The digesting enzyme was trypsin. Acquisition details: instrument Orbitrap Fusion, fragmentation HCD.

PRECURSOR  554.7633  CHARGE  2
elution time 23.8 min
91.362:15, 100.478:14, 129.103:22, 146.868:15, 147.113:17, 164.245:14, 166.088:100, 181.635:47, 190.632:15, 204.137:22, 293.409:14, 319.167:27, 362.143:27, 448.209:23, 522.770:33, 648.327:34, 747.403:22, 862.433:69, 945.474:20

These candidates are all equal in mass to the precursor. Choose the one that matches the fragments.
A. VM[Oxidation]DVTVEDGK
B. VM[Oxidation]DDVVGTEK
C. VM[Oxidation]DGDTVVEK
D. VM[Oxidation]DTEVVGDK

The answer is A. Number of matched b and y ions: 6 for A, 2 for B, 2 for C and 3 for D.

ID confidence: 0.99
Fragment annotation:
  147.11 y1
  204.14 y2
  319.17 y3
  448.21 y4
  648.33 y6
  747.40 y7
  862.43 y8
  362.14 b3
  129.10 y1-H2O
  522.77 precursor-CH4SO(2+)